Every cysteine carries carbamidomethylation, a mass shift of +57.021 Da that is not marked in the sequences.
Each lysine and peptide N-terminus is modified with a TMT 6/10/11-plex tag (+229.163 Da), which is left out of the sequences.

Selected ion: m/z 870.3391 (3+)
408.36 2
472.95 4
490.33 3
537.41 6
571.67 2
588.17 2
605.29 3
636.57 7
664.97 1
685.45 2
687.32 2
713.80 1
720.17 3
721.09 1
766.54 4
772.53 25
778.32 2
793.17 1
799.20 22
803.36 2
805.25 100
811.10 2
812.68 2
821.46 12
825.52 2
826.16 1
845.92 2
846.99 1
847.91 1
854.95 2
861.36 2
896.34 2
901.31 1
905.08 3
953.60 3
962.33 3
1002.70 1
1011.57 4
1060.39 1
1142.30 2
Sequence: RSDVQEES(ph)EGS(ph)DT(ph)DDNK (highly likely, 85%); something else (less likely, 15%)
Modifications: phosphorylation on S8, phosphorylation on S11 and phosphorylation on T13 | Monoisotopic mass: 2608.0022 Da | Error: -2.6 ppm | Explained intensity: 7% | Bonds covered: 4 of 16 | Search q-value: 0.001 | From protein: Tyrosine-protein kinase BAZ1B (BAZ1B, Q9UIG0) | Taxon: Homo sapiens | Residues the ladder does not order: R1-E7, S8-T13, N16-K17
Interpreted peaks: y2 at 490.33; b7²⁺ at 537.41; y3 at 605.29; y4 at 720.17; y4 13C at 721.09

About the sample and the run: Organism of origin: Homo sapiens. Conditions of this sample: strain: HEK293T; material: cells; extract: phosphopeptide enrichment (Fe-NTA); fraction: 1. Protease used: trypsin. Data were collected with CID fragmentation on Orbitrap Fusion Lumos. Fragment masses are of low resolution, good to about 0.5 m/z.